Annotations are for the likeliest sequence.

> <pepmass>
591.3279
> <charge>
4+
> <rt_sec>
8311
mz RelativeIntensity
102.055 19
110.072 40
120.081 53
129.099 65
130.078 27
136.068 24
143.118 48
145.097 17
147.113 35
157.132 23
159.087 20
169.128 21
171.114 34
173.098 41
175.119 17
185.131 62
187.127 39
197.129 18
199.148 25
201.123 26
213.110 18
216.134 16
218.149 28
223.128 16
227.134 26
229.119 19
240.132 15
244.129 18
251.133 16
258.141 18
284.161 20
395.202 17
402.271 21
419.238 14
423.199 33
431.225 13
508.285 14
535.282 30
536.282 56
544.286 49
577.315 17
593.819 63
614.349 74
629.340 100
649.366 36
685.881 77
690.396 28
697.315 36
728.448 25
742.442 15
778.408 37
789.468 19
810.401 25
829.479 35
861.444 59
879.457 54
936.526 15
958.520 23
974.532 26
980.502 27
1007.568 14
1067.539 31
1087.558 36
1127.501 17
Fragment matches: 629.340 (y12 2+) | 685.881 (y13 2+) | 614.349 (y6) | 593.819 (y11 2+) | 861.444 (b8-H2O) | 536.282 (b5) | 879.457 (b8) | 544.286 (y10 2+) | 143.118 (internal AV-CO) | 110.072 (Imm-H) | 778.408 (b7) | 1087.558 (y10) | 649.366 (b6) | 147.113 (y1) | 829.479 (y8) | 171.114 (internal AV) | 423.199 (b4) | 535.282 (y10-H2O 2+) | 218.149 (y2) | 974.532 (b9-H2O) | 201.123 (y2-NH3) | 958.520 (y9) | 402.271 (y4) | 229.119 (internal VE) | 102.055 (Imm-E) | 395.202 (a4) | 216.134 (internal SK) | 742.442 (y7) | 508.285 (a5) | 431.225 (b8-H2O 2+)
Likeliest peptide: ADVHLLETILAVEESKPDALAK (almost certain, 99%)
Modified residues: none
Formula: C105H176N26O35
Calculated monoisotopic mass: 2361.2791 Da
Mass error: +1.4 ppm
Intensity explained: 57%
Backbone bonds with an ion: 16 of 21
From protein: Glutathione S-transferase (Q08392)
Precursor neutral mass: 2361.282 Da
Order taken from the database: A1-H4, P17-D18, A19-L20
Probable second peptide in the scan: TAAFVLAMLSR, charge 2, m/z 590.33; its peaks: 175.119 (y1) | 244.129 (b3) | 577.315 (y5) | 690.396 (y6) | 789.468 (y7) | 1007.568 (y9)

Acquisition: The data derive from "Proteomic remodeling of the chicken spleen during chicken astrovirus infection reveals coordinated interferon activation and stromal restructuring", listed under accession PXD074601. Source organism: Gallus gallus. Experimental condition: strain: specific-pathogen-free White Leghorn; material: spleen; time: 4 days post-infection. For digestion, trypsin was used. Instrument = Q Exactive.